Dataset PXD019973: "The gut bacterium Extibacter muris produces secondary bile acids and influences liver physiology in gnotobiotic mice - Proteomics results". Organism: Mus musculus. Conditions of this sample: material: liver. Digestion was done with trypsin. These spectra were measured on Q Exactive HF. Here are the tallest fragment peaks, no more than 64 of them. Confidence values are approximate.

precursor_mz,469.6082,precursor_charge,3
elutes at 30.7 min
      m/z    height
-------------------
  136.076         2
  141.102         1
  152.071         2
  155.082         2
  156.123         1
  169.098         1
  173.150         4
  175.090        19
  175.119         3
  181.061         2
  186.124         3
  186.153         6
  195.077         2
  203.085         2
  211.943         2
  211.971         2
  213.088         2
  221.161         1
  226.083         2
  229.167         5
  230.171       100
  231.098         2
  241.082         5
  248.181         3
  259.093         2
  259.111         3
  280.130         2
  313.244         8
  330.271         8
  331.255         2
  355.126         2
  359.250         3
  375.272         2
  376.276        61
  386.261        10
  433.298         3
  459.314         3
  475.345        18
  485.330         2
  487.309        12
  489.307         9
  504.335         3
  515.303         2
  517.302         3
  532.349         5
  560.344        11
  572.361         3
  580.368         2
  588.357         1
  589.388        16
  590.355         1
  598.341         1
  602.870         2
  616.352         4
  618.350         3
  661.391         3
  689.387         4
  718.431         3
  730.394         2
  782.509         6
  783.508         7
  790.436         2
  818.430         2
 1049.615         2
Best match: AMK(+229.16)EENVK(+229.16)
Probability: 0.99
Precursor error: +1.6 ppm; Share of listed intensity explained: 64%; Bonds covered: 6 of 7; Protein: Carbamoyl-phosphate synthase [ammonia], mitochondrial (Cps1, Q8C196); Neutral mass: 1405.803 Da; Order taken from the database: A1-M2
Assigned peaks: 175.090 [a2], 203.085 [b2], 230.171 [cleaved tag], 359.250 [y1-17], 376.276 [y1], 475.345 [y2], 532.349 [a3], 560.344 [b3], 572.361 [y3-17], 589.388 [y3], 598.341 [internal-K(+229.16)EE-18], 602.870 [y6^2], 616.352 [internal-K(+229.16)EE], 618.350 [internal-MK(+229.16)E], 661.391 [a4], 689.387 [b4], 718.431 [y4], 730.394 [internal-K(+229.16)EEN], 790.436 [a5], 818.430 [b5]